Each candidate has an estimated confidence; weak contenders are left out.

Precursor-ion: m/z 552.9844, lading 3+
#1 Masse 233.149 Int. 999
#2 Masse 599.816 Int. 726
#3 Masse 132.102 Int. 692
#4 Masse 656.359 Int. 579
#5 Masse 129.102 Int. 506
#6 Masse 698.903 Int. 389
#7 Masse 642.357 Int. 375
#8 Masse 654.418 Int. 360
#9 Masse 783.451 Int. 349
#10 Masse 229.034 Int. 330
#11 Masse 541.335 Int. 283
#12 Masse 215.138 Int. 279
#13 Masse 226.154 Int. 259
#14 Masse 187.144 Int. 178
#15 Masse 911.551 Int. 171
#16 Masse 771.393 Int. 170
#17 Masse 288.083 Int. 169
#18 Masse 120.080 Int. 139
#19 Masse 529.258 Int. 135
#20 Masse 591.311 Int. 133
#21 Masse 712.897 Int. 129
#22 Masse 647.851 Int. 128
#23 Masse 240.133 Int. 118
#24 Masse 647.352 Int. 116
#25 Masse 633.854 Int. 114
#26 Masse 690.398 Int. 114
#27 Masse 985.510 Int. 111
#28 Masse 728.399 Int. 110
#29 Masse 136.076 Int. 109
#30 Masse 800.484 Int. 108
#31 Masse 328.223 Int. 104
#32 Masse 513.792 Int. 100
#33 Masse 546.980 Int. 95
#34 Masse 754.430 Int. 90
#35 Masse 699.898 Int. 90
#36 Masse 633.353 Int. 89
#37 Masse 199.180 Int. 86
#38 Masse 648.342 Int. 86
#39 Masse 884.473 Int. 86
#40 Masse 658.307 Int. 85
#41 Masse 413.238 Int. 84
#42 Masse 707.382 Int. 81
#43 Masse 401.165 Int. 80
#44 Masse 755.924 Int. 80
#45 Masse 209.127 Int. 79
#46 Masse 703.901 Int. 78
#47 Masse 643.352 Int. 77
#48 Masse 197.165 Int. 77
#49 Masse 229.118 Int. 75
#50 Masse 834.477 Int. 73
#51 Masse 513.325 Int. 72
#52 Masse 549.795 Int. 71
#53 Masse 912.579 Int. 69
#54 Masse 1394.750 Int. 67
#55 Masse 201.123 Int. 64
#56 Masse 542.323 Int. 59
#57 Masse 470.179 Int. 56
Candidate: KPTTIIEKN[+0.9840]GDILTL
Certainty: confident, 98%
Modifications: deamidation on N9
Chemical formula: C74H129N17O25
Monoisotopic mass: 1655.9346 Da
Precursor error: -1.9 ppm
Intensity explained: 59%
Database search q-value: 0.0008
Protein's organism: Homo sapiens
Order not fixed by the main ion series: K1-P2, T3-I5, G10-D11
Annotated peaks: 132.102 y1, 233.149 y2, 226.154 b2, 541.335 b5, 654.418 b6, 783.451 b7, 911.551 b8, 513.792 b9 2+, 599.816 b11 2+, 656.359 b12 2+, 712.897 b13 2+, 215.138 y2-H2O, 328.223 y3-H2O, 985.510 y9-H2O, 755.924 y14-H2O 2+, 209.127 b2-NH3, 647.352 b12-H2O 2+, 647.851 b12-NH3 2+, 703.901 b13-H2O 2+, 546.980 prec-H2O 3+, 201.123 int DI-CO, 229.118 int DI, 288.083 int N[+0.9840]GD, 401.165 int N[+0.9840]GDI, 413.238 int PTTI

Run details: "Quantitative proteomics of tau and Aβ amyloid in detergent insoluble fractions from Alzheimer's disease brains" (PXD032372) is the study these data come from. The sample material stems from Homo sapiens. Sample details: material: frontal cortex; clinical group: Alzheimer's disease. The proteins were cleaved with Lys-N. MS2 spectra: HCD, acquired on Orbitrap Eclipse.